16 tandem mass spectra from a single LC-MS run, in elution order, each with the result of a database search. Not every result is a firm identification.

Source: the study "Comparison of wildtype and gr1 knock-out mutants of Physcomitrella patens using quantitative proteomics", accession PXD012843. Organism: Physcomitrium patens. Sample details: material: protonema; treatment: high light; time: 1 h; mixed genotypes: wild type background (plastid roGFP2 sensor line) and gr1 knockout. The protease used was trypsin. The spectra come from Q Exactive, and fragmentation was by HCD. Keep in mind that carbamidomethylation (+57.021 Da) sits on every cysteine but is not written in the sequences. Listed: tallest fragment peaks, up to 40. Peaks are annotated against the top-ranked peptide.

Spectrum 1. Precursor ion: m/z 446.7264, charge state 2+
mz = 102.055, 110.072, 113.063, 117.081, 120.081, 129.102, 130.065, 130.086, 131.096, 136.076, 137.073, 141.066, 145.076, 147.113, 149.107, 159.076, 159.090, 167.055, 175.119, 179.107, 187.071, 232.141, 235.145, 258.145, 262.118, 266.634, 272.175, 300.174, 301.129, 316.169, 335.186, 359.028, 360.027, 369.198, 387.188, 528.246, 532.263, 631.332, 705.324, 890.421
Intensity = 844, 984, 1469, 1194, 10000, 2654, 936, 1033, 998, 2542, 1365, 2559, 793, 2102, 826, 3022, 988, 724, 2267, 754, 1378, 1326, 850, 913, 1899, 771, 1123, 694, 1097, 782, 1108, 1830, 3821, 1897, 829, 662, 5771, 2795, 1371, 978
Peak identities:
y1+ +R	175.119
y2+ +G	232.141
y3+ +H	369.198
y4+ +Y	532.263
y4++	266.634
y5+ +V	631.332
y5++	316.169
b3+ +GGF	262.118
internal YH	301.129
H immonium	110.072
F immonium	120.081
Y immonium	136.076
Likeliest peptide: GGFVYHGR (0.90)
Elemental formula: C41H57N13O10
Monoisotopic mass: 891.4351 Da
Precursor error: +3.5 ppm

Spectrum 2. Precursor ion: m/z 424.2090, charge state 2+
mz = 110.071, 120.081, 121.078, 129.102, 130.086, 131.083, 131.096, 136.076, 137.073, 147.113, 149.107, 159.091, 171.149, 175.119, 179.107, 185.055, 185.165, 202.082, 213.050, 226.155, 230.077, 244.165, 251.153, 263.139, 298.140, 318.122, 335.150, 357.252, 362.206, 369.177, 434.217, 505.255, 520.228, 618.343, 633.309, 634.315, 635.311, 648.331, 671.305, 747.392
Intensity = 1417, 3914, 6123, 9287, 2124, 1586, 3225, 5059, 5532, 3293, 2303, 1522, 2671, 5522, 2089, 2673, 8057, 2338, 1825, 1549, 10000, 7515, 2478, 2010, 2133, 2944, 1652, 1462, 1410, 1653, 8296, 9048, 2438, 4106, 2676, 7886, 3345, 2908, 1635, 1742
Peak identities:
y1+ +R	175.119
y2+ +C	335.150
y3+ +V	434.217
y4+ +A	505.255
y5+ +L	618.343
b2+ +DN	230.077
y2-NH3+	318.122
b2-NH3+	213.050
a2+	202.082
Likeliest peptide: DNLAVCR (0.90)
Elemental formula: C33H58N12O12S
Monoisotopic mass: 846.4018 Da
Precursor error: +2.0 ppm
Source protein: glycerophosphodiester phosphodiesterase (LOC112274734, A0A2K1L3B1)
Organism: Physcomitrium patens

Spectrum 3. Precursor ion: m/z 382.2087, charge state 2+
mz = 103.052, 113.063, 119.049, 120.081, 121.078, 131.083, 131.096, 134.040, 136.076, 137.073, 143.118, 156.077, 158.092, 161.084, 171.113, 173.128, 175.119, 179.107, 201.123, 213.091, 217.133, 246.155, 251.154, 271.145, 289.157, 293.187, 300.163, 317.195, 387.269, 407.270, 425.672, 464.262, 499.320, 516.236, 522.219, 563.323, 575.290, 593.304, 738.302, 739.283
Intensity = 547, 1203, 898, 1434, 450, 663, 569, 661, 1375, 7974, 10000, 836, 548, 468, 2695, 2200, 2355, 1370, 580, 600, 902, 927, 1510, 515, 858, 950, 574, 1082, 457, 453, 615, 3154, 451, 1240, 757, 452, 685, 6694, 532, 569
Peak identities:
y1+ +R	175.119
y2+ +A	246.155
y3+ +A	317.195
y4+ +F	464.262
y5+ +E	593.304
b2+ +AV	171.113
y1-NH3+	158.092
y3-NH3+	300.163
y5-H2O+	575.290
a2+	143.118
F immonium	120.081
Likeliest peptide: AVEFAAR (0.90)
Elemental formula: C34H54N10O10
Monoisotopic mass: 762.4024 Da
Precursor error: +0.5 ppm

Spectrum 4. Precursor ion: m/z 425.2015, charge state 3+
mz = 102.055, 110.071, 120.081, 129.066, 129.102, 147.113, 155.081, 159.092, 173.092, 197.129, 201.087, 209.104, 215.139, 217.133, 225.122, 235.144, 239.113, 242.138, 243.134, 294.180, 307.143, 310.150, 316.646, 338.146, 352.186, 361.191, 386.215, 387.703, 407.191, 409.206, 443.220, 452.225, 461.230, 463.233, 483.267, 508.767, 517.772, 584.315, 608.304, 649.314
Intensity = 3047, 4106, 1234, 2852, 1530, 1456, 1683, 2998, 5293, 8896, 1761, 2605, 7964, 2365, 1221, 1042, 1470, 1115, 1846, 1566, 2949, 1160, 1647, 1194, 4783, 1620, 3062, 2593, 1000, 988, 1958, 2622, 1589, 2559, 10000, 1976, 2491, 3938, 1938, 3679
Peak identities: none
Likeliest peptide: not identified

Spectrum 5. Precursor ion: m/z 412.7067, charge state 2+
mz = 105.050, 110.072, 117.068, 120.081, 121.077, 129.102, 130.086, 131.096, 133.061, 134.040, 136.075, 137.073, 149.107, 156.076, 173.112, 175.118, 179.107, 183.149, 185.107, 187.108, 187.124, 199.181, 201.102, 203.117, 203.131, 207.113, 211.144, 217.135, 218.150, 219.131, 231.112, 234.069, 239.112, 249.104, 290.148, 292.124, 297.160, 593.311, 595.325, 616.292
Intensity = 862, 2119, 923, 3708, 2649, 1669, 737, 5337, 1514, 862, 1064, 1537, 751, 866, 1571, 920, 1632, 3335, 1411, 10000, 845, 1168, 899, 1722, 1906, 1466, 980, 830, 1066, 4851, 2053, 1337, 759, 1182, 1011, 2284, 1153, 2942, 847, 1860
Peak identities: none
Likeliest peptide: unassigned

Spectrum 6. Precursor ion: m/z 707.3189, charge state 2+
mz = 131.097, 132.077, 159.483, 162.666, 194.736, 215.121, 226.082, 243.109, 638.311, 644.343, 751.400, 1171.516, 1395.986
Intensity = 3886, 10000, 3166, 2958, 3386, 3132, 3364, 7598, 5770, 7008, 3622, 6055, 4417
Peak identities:
y5+	638.311
y6+ +I	751.400
y10+	1171.516
b2+ +NQ	243.109
b2-NH3+	226.082
Likeliest peptide: NQSDSMIYQAEK (0.90)
Elemental formula: C58H92N16O23S
Monoisotopic mass: 1412.6242 Da
Precursor error: -0.7 ppm

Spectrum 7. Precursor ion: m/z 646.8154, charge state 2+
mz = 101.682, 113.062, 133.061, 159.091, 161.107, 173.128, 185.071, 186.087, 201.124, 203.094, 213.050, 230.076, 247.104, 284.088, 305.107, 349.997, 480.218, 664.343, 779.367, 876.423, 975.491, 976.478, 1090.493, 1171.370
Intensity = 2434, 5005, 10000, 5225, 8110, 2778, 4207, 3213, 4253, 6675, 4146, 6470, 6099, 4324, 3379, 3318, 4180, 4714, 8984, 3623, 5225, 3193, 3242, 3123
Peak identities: none
Likeliest peptide: unassigned

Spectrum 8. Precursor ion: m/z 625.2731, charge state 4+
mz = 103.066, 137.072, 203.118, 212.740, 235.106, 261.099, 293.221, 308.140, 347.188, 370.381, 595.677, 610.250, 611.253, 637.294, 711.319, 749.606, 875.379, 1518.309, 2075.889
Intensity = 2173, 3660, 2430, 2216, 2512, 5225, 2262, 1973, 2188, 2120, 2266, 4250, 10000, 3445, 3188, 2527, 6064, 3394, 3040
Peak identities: none
Likeliest peptide: no reliable match

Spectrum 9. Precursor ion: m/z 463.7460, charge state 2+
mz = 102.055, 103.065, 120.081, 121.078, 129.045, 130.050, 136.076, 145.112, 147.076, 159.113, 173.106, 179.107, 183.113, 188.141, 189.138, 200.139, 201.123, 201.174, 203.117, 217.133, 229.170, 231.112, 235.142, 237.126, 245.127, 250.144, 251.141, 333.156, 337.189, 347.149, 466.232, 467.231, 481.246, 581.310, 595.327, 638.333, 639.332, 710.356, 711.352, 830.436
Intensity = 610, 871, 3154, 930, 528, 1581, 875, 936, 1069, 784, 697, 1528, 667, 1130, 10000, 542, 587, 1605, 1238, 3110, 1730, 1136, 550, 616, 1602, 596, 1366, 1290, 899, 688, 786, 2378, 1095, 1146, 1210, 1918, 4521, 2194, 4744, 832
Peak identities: none
Likeliest peptide: unknown

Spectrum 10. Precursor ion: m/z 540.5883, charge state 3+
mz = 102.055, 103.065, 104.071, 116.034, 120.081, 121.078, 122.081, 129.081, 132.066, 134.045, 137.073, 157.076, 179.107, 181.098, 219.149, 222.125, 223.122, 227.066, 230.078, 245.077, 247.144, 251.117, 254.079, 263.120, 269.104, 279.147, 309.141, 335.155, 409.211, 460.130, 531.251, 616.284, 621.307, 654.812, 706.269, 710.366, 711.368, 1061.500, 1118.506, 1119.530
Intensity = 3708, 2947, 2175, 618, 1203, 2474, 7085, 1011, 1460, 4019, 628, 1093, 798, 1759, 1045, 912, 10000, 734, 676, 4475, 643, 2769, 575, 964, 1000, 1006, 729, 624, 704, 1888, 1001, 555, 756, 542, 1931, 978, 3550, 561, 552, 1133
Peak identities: none
Likeliest peptide: unassigned

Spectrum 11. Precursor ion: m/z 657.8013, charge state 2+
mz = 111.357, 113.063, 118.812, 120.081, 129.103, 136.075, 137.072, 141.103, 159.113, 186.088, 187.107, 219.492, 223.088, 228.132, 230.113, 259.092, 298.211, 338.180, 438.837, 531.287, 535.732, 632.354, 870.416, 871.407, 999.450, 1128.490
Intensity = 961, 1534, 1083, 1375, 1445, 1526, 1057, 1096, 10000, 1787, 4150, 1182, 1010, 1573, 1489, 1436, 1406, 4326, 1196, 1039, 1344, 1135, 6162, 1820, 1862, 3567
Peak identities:
y2+ +YR	338.180
y8+	870.416
y9+ +E	999.450
y10+ +E	1128.490
b2+ +SV	187.107
a2+	159.113
internal EE	259.092
F immonium	120.081
Y immonium	136.075
Likeliest peptide: SVEEGGVGFDYR (0.85)
Elemental formula: C57H83N15O21
Monoisotopic mass: 1313.5888 Da
Precursor error: -0.6 ppm
Source protein: 1,4-alpha-glucan branching enzyme (LOC112293521, A0A2K1J8F9)
Organism: Physcomitrium patens

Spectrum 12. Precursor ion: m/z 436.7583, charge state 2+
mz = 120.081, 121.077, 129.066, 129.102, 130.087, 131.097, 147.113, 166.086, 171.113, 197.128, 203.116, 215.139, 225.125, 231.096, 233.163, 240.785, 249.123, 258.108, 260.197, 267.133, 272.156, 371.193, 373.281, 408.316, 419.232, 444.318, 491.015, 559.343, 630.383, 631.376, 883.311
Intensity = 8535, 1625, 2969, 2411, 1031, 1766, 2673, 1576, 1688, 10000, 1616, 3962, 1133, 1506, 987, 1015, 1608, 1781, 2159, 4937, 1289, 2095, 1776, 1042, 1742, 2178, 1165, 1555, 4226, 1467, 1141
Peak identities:
y1+ +K	147.113
y2+ +L	260.197
y3+ +L	373.281
y4+ +A	444.318
y5+ +D	559.343
y6+ +A	630.383
y1-H2O+	129.102
y1-NH3+	130.087
b2-H2O+	225.125
a2+	215.139
internal ADA	258.108
internal IADA	371.193
Likeliest peptide: EIADALLK (0.90)
Elemental formula: C39H69N9O13
Monoisotopic mass: 871.5015 Da
Precursor error: +0.6 ppm

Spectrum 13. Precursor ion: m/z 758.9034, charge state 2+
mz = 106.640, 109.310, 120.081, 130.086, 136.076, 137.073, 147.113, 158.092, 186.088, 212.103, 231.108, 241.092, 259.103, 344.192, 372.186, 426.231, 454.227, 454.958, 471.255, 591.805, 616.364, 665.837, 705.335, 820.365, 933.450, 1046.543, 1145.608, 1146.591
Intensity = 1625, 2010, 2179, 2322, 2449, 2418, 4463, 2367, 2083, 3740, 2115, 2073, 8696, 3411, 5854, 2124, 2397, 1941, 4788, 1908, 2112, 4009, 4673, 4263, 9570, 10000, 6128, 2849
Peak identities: none
Likeliest peptide: unknown

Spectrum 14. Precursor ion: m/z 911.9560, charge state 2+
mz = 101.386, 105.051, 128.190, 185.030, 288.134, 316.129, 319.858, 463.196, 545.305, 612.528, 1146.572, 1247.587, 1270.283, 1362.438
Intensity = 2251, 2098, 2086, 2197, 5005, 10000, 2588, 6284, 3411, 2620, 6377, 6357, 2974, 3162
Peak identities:
y5+	545.305
y12+	1146.572
b2+ +WE	316.129
b3+ +F	463.196
a2+	288.134
Likeliest peptide: WEFITGGDVTATPSVSR (0.90)
Elemental formula: C81H123N21O27
Monoisotopic mass: 1821.8897 Da
Precursor error: +4.2 ppm
Source protein: Pyrrolo-quinoline quinone repeat domain-containing protein (LOC112294812, A0A2K1J2R4)
Organism: Physcomitrium patens

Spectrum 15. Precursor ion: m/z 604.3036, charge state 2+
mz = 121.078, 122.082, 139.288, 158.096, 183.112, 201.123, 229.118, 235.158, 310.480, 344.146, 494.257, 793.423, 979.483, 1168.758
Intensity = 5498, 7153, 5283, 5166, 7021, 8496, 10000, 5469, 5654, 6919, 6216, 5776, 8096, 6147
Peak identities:
y4+	494.257
y6+ +WL	793.423
y8+ +DA	979.483
b2+ +LD	229.118
b3+ +D	344.146
a2+	201.123
Likeliest peptide: LDDAWLEFAK (0.90)
Elemental formula: C57H82N12O17
Monoisotopic mass: 1206.5921 Da
Precursor error: +0.5 ppm
Source protein: Uncharacterized protein (LOC112290514, A0A2K1JMS4)
Organism: Physcomitrium patens

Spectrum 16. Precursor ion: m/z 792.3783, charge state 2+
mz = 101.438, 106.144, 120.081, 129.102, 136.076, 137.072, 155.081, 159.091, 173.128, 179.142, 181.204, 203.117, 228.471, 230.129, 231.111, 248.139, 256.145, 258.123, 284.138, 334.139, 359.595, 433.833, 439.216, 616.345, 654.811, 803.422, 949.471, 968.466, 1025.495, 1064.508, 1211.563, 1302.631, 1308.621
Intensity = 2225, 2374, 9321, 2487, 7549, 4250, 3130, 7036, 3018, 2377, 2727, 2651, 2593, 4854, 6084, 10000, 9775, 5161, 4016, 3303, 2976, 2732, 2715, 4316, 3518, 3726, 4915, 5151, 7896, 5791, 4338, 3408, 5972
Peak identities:
y3+ +EYK	439.216
y8+	968.466
y9+ +G	1025.495
y10+ +W	1211.563
y11+ +P	1308.621
y11++	654.811
y1-H2O+	129.102
b2-H2O+	258.123
a2+	248.139
internal GP	155.081
internal PW-CO	256.145
internal PW	284.138
F immonium	120.081
Y immonium	136.076
W immonium	159.091
Likeliest peptide: QFPWGPDGLFEYK (0.90)
Elemental formula: C78H102N16O20
Monoisotopic mass: 1582.7456 Da
Precursor error: -2.3 ppm